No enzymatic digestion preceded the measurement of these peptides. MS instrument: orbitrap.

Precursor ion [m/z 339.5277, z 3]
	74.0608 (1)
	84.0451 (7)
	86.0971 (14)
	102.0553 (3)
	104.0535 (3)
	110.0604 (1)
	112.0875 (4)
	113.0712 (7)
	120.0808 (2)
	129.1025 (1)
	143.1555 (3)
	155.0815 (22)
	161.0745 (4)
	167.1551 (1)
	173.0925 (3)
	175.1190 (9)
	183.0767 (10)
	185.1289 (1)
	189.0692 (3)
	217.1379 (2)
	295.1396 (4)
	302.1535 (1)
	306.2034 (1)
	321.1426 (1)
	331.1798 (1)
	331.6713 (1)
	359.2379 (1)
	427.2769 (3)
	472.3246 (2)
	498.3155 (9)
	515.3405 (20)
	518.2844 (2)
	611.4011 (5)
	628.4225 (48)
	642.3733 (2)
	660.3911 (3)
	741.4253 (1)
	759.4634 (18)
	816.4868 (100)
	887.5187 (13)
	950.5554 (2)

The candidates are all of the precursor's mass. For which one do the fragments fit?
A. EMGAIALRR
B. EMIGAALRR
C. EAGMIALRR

(C)
Totals of matched b and y ions: 4 for A, 3 for B and 6 for C.

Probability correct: 0.99
Identified fragments: 175.1190 (y1); 515.3405 (y4); 628.4225 (y5); 759.4634 (y6); 816.4868 (y7); 887.5187 (y8); 427.2769 (y3-NH3); 498.3155 (y4-NH3); 611.4011 (y5-NH3); 306.2034 (y5-NH3^2); 183.0767 (b2-H2O); 102.0553 (a1); 173.0925 (a2); 161.0745 (int(GM-CO)); 185.1289 (int(IA)); 189.0692 (int(GM)); 302.1535 (int(GMI)); 84.0451 (imm E-H2O); 86.0971 (imm L/I); 104.0535 (imm M); 112.0875 (imm R-NH3)